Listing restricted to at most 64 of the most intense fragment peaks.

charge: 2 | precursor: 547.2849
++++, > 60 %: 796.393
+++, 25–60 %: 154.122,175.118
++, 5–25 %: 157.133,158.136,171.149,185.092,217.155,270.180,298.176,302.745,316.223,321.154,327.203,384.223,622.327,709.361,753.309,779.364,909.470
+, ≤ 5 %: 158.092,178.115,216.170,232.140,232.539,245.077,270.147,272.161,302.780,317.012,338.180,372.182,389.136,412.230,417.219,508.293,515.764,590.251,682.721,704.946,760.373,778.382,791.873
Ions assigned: 175.118 -> y(1)+ | 338.180 -> y(2)+ | 622.327 -> y(5)+ | 709.361 -> y(6)+ | 796.393 -> y(7)+ | 909.470 -> y(8)+ | 185.092 -> b(2)+ | 298.176 -> b(3)+ | 158.092 -> y(1)-NH3+ | 321.154 -> y(2)-NH3+ | 778.382 -> y(7)-H2O+ | 779.364 -> y(7)-NH3+ | 270.180 -> a(3)+ | 272.161 -> AIS internal
Plausible peptides:
1. (ac)-AAISSNGLYR	99%
Modified residues: acetylation on the N-terminus | Chemical formula: C47H76N14O16 | Theoretical neutral mass: 1092.5564 Da | Explained intensity: 59% | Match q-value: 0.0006 | Order not fixed by the main ion series: A1-A2, N6-L8

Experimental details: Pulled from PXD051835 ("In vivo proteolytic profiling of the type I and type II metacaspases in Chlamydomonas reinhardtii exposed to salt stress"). The sample analysed here came from Chlamydomonas reinhardtii. Sample details: material: cells; extract: N-terminal peptides enriched by strong cation exchange; mix: wild type (light label) and metacaspase mutant (heavy label). Digestion was done with trypsin. MS2 spectra: HCD, acquired on Q Exactive HF.